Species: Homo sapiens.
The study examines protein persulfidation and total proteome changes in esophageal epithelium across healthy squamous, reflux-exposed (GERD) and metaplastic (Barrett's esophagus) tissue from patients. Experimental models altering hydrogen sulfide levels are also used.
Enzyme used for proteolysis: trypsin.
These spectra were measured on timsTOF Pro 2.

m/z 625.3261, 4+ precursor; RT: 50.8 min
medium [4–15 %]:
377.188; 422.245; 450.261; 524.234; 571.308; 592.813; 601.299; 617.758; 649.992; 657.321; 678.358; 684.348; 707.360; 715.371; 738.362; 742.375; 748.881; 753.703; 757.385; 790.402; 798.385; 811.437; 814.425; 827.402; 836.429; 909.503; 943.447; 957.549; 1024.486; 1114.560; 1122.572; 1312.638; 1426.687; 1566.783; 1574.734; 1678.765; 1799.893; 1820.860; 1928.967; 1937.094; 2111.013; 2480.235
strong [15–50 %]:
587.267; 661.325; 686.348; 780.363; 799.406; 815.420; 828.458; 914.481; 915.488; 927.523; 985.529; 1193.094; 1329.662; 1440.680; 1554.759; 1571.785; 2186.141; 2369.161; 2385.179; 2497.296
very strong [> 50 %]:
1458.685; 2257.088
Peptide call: IKAEEKEVIENTEAVHQQFQK
Est. probability: 0.99
PTMs: none | Elemental formula: C109H176N30O37 | Share of listed intensity explained: 60% | Bond coverage: 15 of 20 | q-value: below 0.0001 | Species: Homo sapiens | Observed mass: 2497.275 Da | Stretches of unproven order: A3-E4, N11-T12, F19-K21
Assignments: y3 422.245, b5 571.308, y5-NH3 661.325, y5 678.358, b12-NH3(2+) 684.348, y17(3+) 686.348, b13-NH3(2+) 748.881, b13(2+) 757.385, y6-NH3 798.385, y6 815.420, y14-NH3(2+) 827.402, b7 828.458, b8-H2O 909.503, y7 914.481, b8 927.523, y8 985.529, y9 1114.560, y20(2+) 1193.094, y11-NH3 1312.638, y11 1329.662, y12-H2O 1440.680, y12 1458.685, y13-NH3 1554.759, b14-H2O 1566.783, y13 1571.785, y15 1799.893, y19 2257.088, y20 2385.179